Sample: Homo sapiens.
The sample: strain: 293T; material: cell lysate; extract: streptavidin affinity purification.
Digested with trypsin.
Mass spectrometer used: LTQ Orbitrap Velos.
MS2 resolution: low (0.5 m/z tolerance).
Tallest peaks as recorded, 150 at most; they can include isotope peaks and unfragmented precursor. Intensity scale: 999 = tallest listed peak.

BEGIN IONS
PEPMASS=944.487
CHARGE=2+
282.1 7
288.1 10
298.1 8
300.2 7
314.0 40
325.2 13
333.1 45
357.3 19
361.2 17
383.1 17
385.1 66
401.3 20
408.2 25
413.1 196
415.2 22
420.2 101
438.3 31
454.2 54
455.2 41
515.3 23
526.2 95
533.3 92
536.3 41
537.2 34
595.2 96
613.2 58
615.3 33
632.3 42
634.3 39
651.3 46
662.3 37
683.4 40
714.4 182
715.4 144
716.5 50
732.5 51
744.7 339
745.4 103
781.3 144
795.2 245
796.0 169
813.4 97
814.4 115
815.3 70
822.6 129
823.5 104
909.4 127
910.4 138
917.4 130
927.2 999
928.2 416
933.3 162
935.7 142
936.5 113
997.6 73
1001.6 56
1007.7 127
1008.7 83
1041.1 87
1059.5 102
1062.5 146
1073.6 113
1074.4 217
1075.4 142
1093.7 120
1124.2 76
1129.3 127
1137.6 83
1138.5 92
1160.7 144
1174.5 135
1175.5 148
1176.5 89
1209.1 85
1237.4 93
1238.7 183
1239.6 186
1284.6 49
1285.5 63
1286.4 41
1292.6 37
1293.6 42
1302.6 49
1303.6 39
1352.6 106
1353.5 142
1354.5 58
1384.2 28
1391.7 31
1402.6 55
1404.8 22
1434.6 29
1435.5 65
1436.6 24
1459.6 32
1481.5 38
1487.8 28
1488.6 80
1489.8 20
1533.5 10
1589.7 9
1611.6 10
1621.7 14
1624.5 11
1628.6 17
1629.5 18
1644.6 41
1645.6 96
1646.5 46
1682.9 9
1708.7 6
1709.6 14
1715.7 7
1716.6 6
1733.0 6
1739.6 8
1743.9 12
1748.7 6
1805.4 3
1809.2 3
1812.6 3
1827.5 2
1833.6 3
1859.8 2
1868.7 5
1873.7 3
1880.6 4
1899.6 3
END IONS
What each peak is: 927.2 y8, 928.2 y8 isotope, 1074.4 y9, 714.4 y6, 933.3 a7, 935.7 parent-H2O(2+), 910.4 y8-NH3, 1174.5 b9, 822.6 y13(2+), 909.4 y8-H2O, 814.4 b6, 1352.6 y11, 813.4 y7, 815.3 b6 isotope, 454.2 y4, 651.3 b5, 536.3 b4, 634.3 b5-NH3, 1434.6 b11, 408.2 b3
Top candidate: PFYKDYFNVPYPLPK - 0.99
PTMs: none
Elemental formula: C96H130N18O22
Explained intensity: 34%
Backbone bonds with an ion: 9 of 14
Specificity: one end was not made by the enzyme
Order taken from the database: P1-F2, P10-Y11, P12-K15